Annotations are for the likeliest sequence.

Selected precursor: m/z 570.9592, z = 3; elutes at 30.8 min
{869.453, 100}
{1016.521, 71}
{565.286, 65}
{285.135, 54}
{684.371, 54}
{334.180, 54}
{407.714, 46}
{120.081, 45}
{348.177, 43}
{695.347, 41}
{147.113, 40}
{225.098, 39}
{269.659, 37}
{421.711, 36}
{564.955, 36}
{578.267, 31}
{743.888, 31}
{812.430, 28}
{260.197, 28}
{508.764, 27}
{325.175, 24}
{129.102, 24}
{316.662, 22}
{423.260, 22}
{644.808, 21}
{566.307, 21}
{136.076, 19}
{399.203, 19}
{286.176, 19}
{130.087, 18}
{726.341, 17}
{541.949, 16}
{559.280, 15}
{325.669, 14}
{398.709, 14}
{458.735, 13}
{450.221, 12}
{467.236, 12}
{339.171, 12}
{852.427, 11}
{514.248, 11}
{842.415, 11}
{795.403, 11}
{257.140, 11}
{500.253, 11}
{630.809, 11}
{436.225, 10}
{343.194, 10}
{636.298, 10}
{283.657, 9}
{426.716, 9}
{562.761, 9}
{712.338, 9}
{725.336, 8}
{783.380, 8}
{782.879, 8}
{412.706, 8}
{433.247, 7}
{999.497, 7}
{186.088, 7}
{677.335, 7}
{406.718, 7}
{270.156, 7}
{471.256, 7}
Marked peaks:
m/z 147.113: y1 +K
m/z 260.197: y2 +L
m/z 423.260: y3 +Y
m/z 684.371: y5 +NF
m/z 812.430: y6 +Q
m/z 406.718: y6^2
m/z 869.453: y7 +G
m/z 1016.521: y8 +F
m/z 508.764: y8^2
m/z 743.888: y12^2
m/z 541.949: y13^3 +H
m/z 225.098: b2 +SH
m/z 467.236: b4 +KN
m/z 566.307: b5 +V
m/z 283.657: b5^2
m/z 695.347: b6 +E
m/z 348.177: b6^2
m/z 842.415: b7 +F
m/z 421.711: b7^2
m/z 450.221: b8^2 +G
m/z 514.248: b9^2 +Q
m/z 644.808: b11^2 +NF
m/z 726.341: b12^2 +Y
m/z 782.879: b13^2 +L
m/z 129.102: y1-H2O
m/z 130.087: y1-NH3
m/z 334.180: y5-NH3^2
m/z 795.403: y6-NH3
m/z 852.427: y7-NH3
m/z 426.716: y7-NH3^2
m/z 999.497: y8-NH3
m/z 500.253: y8-NH3^2
m/z 677.335: b6-H2O
m/z 339.171: b6-H2O^2
m/z 412.706: b7-H2O^2
m/z 562.761: b10-NH3^2
m/z 636.298: b11-NH3^2
m/z 564.955: p-H2O^3
m/z 565.286: p-NH3^3
m/z 186.088: GQ internal
m/z 471.256: KNVE internal
m/z 120.081: imm(F)
m/z 136.076: imm(Y)
m/z 783.380: b13^2+i
Matches:
  SHKNVEFGQNFYLK	0.99
Chemical formula: C79H115N21O22; Calculated mass: 1709.8526 Da; Precursor mass error: +1.9 ppm; Explained intensity: 74%; Backbone bonds with an ion: 11 of 13; Neutral mass: 1709.856 Da; Order not shown by the fragments: K3-N4, N10-F11

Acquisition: Sample details: run type: standard. For these spectra the fragmentation method was HCD. Source: synthetic peptides.